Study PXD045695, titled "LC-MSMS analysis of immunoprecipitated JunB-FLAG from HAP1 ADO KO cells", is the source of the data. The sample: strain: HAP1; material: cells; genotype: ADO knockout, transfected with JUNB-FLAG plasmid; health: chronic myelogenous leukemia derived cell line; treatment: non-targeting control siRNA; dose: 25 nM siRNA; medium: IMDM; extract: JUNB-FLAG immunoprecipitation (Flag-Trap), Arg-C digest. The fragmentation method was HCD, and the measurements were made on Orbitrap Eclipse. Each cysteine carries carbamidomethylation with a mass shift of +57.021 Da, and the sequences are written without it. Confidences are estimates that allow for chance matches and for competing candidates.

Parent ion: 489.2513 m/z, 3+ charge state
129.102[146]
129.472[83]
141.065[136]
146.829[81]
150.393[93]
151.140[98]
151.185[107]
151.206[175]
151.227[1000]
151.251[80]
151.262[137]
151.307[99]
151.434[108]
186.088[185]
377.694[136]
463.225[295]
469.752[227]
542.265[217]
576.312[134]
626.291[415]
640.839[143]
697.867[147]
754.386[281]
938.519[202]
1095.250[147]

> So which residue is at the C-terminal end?
R (arginine).

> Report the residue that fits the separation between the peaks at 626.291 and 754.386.
The residue mass of lysine (K) is 128.095, which matches the gap of 128.095.

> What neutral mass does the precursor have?
Result 1464.732 Da; calc: (m/z − 1.00728) × 3.

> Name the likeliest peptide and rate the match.
ANENVALKYSSNR
Chance of being right: 99%
Next best: none

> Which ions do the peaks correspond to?
m/z 463.23: y4
m/z 626.29: y5
m/z 754.39: y6
m/z 377.69: y6^2
m/z 938.52: y8
m/z 469.75: y8^2
m/z 576.31: y10^2
m/z 640.84: y11^2
m/z 697.87: y12^2
m/z 186.09: b2

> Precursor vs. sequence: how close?
The mass error is 0.0 ppm, as the calculated m/z is 489.2513.